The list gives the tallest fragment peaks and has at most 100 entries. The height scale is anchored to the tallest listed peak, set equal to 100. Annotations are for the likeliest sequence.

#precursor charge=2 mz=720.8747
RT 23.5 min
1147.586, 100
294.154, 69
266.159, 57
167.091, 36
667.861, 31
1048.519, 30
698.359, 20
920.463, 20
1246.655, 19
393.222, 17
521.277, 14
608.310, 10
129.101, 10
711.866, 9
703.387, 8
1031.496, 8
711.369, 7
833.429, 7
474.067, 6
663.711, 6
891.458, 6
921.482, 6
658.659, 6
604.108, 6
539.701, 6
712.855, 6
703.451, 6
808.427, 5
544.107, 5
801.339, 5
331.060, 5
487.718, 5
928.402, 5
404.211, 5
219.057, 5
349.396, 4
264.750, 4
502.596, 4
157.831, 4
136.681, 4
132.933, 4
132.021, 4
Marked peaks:
  404.211 y3 +QEK
  833.429 y7
  920.463 y8 +S
  1048.519 y9 +Q
  1147.586 y10 +V
  1246.655 y11 +V
  294.154 b2 +(cam)-HV
  393.222 b3 +V
  521.277 b4 +Q
  608.310 b5 +S
  808.427 b7 +IS
  129.101 y1-H2O
  1031.496 y9-NH3
  703.387 b6-H2O
  891.458 b8-H2O
  167.091 a1
  266.159 a2
  711.866 precursor-H2O 2+
Peptide call: (cam)-HVVQSISTQQEK
Probability correct: 55%
Close rivals: H(cam)VVQSISTQQEK - 35%
Localization is not certain.
Protein: ATP synthase peripheral stalk subunit b, mitochondrial (ATP5PB, P24539)
Position in protein: 222-233
Precursor neutral mass: 1439.735 Da

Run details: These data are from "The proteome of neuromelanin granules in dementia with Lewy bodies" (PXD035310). The sample derives from Homo sapiens. Protease used: trypsin. Spectra were acquired by HCD fragmentation; the instrument was Orbitrap Fusion Lumos.